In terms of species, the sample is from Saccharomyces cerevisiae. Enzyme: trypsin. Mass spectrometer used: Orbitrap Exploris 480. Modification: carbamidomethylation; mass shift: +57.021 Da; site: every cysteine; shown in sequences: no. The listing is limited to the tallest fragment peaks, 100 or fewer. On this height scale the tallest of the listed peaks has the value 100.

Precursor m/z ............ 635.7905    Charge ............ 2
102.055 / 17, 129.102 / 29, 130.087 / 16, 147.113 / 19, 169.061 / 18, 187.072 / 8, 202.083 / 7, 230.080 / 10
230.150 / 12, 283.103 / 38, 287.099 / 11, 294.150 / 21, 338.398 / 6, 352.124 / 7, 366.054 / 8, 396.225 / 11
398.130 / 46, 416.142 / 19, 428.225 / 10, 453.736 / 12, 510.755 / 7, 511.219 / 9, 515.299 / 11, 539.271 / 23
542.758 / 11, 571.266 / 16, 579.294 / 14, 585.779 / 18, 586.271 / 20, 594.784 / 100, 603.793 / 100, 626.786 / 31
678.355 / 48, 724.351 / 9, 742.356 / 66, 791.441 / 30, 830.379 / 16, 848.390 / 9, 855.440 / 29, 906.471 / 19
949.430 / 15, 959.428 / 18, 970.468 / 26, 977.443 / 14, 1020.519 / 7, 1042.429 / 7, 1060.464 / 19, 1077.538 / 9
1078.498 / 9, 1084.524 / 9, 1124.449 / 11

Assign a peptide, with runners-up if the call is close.
EGNDLYREM[Oxidation]K
Confidence: 0.99

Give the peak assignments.
147.113 -> y1, 294.150 -> y2, 579.294 -> y4, 742.356 -> y5, 855.440 -> y6, 428.225 -> y6++, 970.468 -> y7, 1084.524 -> y8, 542.758 -> y8++, 571.266 -> y9++, 187.072 -> b2, 416.142 -> b4, 848.390 -> b7, 977.443 -> b8, 129.102 -> y1-H2O, 130.087 -> y1-NH3, 230.150 -> y2-CH4SO, 678.355 -> y5-CH4SO, 724.351 -> y5-H2O, 791.441 -> y6-CH4SO, 396.225 -> y6-CH4SO++, 906.471 -> y7-CH4SO, 1020.519 -> y8-CH4SO, 1077.538 -> y9-CH4SO, 539.271 -> y9-CH4SO++, 169.061 -> b2-H2O, 283.103 -> b3-H2O, 398.130 -> b4-H2O, 511.219 -> b5-H2O, 830.379 -> b7-H2O, 959.428 -> b8-H2O, 102.055 -> a1, 603.793 -> precursor-CH4SO++, 626.786 -> precursor-H2O++, 287.099 -> internal-GND

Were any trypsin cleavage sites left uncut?
1 skipped, after R7.

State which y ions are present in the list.
y1, y2, y4, y5, y6, y7, y8 and y9.

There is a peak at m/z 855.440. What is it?
Peak m/z 855.440 -> y6: the last 6 residues (LYREMK), charge 1+.